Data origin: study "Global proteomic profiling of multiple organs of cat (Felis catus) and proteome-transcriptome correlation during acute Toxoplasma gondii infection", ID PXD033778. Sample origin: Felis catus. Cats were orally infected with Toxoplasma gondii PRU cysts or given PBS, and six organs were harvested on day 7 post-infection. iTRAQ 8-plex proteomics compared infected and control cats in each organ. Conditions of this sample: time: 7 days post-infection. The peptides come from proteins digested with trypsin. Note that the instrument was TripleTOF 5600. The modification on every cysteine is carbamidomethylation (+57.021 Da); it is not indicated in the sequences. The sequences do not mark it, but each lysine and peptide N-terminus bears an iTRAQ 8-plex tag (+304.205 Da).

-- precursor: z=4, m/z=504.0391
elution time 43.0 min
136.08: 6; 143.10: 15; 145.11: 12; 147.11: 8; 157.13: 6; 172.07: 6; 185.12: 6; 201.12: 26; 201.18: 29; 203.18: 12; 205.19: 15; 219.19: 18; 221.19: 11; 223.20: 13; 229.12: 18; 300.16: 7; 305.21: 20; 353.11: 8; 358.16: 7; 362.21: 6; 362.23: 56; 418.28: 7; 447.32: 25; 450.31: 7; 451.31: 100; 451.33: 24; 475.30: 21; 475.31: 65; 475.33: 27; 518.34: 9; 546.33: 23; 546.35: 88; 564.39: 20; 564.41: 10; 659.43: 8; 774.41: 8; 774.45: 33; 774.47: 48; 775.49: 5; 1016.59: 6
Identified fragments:
ion	m/z
internal GN	172.07
internal LD-28	201.12
internal LD	229.12
internal ALD	300.16
whole tag	305.21
internal DLE	358.16
b1	362.23
a2	447.32
y1	451.31
b2	475.31
b3	546.35
y2	564.41
b4	659.43
b5	774.47
b7	1016.59
Top candidate: GLALDLEDGNFIK (confidence 0.99)
Formula: C77[13C]14H149N21[15N]2O27; Matched intensity: 58%; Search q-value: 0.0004; Source protein: 5'-nucleotidase domain containing 1 (NT5DC1, A0ABI7XHP1); Position in protein: 65-77; Protein's organism: Felis catus; Measured neutral mass: 2012.127 Da; Residues whose order the peaks leave open: L6-E7, D8-F11